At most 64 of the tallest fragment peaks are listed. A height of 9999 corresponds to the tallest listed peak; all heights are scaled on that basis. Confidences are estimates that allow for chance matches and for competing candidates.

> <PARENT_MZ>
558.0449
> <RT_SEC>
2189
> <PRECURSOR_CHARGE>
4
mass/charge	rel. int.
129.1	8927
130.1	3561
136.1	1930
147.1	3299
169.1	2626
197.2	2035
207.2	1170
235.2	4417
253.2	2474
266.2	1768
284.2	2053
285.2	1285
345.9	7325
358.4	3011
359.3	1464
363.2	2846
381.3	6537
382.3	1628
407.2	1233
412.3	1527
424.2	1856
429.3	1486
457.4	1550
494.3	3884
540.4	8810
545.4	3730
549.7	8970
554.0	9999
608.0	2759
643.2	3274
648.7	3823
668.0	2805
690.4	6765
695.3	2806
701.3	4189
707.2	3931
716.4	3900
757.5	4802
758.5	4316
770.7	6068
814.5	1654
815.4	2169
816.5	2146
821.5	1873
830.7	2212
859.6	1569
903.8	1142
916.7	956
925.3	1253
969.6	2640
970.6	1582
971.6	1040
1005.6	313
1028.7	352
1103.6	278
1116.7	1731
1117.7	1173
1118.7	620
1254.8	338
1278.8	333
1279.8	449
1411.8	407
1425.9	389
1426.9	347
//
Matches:
  NGDHFSYFSRSLKPVLPHK - near certain, 99%
PTMs: none
Calculated mass: 2228.1491 Da
Mass error: +0.6 ppm
Backbone bonds with an ion: 8 of 18
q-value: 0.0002
Source protein: DNA ligase 3 (LIG3, P49916)
Location: 519-537
Organism: Homo sapiens
Neutral mass: 2228.150 Da
Residues whose order the peaks leave open: N1-D3, F5-L12, P14-V15
Peak annotations: 129.1 y1-H2O | 136.1 immonium Y | 147.1 y1 | 266.2 y2-H2O | 284.2 y2 | 345.9 y6++ | 363.2 y3-H2O | 381.3 y3 | 382.3 y3 isotope | 407.2 b4-NH3 | 424.2 b4 | 494.3 y4 | 648.7 y16+++ | 690.4 y6 | 695.3 b18+++ | 770.7 b13++ | 859.6 b15-H2O++ | 903.8 y15++ | 925.3 b16++ | 1411.8 b12

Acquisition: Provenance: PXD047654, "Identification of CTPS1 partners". Organism(s): Homo sapiens. Sample details: strain: HEK293T; material: cells; extract: GFP-Trap immunoprecipitate, on-bead tryptic digest. The peptides result from digestion with trypsin. Which instrument and fragmentation? Orbitrap Fusion and HCD. Fragments were measured at unit resolution, so match them within 0.5 m/z.